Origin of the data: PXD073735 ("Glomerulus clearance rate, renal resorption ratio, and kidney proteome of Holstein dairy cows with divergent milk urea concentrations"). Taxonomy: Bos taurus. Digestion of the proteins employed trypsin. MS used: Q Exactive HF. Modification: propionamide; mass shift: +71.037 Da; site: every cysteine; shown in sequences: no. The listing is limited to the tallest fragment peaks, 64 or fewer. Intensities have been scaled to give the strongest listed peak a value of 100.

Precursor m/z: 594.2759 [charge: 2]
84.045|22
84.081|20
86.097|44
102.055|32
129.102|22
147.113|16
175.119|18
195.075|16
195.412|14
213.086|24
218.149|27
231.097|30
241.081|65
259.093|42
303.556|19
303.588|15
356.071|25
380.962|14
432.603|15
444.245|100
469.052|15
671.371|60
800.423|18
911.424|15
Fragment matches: {"84.045": "imm(E-H2O)", "84.081": "imm(K-NH3)", "86.097": "imm(L/I)", "102.055": "a(1)", "129.102": "y(1)-H2O", "147.113": "y(1)", "218.149": "y(2)", "231.097": "a(2)", "241.081": "b(2)-H2O", "259.093": "b(2)", "444.245": "y(4)", "671.371": "y(7)", "800.423": "y(8)"}
Peptide matches:
- EEEEGGLPEAK - 99%
PTMs: none; Formula: C49H78N12O22; Error: +1.6 ppm; Matched intensity: 72%; Backbone bonds with an ion: 6 of 10; Measured neutral mass: 1186.537 Da; Residues whose order the peaks leave open: G5-L7, P8-E9